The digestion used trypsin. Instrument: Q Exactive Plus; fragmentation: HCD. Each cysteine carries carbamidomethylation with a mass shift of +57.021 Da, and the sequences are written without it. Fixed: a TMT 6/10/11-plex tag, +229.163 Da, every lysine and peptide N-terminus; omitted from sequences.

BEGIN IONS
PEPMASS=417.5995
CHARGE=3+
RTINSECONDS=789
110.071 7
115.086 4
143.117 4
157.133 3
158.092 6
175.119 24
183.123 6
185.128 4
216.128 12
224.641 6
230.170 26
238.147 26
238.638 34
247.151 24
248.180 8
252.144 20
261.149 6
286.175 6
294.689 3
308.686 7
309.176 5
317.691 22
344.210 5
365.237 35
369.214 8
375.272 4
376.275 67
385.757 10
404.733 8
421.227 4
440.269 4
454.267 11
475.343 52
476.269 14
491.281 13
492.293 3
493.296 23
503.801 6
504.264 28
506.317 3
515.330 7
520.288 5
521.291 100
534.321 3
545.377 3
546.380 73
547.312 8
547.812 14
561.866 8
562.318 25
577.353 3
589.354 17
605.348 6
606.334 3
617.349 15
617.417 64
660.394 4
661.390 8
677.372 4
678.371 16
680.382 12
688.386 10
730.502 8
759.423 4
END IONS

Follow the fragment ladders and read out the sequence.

The precursor at m/z 417.5995 with charge 3+ has a neutral mass of 1249.777 Da.

y series, reading in from the C-terminus, initial value water plus a proton (19.018):
y1 376.275: +357.257 = K(+229.16)
y2 475.343: +99.068 = V
y3 546.380: +71.037 = A
y4 617.417: +71.037 = A
y5 730.502: +113.085 = L/I
Interval from the last y ion to the full peptide (MH+): 520.28 = maybe Q + Y, after taking off the terminal +229.16; order not shown

These singly charged ions give only part of the sequence: <520.28>LAAVK. L is written for L/I.

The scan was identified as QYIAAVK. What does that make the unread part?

520.28 Da is (+229.16)-QY, whose residues add up to 520.285.
The peptide's calculated mass is 1249.780 Da.

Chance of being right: 99%
Peak identities: [(376.275, "y1+ +K"), (475.343, "y2+ +V"), (546.380, "y3+ +A"), (617.417, "y4+ +A"), (730.502, "y5+ +I"), (521.291, "b2+ +QY"), (504.264, "b2-NH3+"), (617.349, "b3-NH3+"), (688.386, "b4-NH3+"), (759.423, "b5-NH3+"), (493.296, "a2+"), (157.133, "int IA-CO"), (185.128, "int IA"), (230.170, "intact tag")]